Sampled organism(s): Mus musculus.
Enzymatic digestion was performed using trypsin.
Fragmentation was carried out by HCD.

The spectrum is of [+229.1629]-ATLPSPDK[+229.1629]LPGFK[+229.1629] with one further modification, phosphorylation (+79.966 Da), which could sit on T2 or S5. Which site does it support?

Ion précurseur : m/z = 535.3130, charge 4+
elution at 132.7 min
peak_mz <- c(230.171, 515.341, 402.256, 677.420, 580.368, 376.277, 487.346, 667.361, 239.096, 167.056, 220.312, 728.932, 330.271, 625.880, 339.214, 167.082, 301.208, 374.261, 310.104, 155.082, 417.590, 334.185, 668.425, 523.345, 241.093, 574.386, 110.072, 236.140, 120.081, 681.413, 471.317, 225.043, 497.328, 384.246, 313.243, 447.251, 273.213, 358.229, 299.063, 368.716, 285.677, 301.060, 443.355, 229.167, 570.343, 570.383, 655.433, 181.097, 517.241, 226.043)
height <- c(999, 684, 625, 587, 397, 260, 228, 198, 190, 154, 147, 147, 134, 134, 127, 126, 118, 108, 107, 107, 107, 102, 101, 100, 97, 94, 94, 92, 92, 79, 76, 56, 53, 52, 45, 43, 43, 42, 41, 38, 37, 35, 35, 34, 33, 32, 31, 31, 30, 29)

For b2 at 402.256 and b3 at 515.341, S5 gives a match and placement on T2 gives none. The modification is placed on S5, which gives [+229.1629]-ATLPS[+79.9663]PDK[+229.1629]LPGFK[+229.1629].

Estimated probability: 99%
Peaks accounted for:
  376.277 y1
  523.345 y2
  580.368 y3
  677.420 y4
  339.214 y4^2+
  574.386 y6^2+
  301.208 b1
  402.256 b2
  515.341 b3
  384.246 b2-18
  497.328 b3-18
  681.413 b5-98
  625.880 b8-98^2+
  273.213 a1
  374.261 a2
  487.346 a3
  155.082 internal PG
  570.343 internal PDK[+229.1629]
  120.081 F immonium
  230.171 intact tag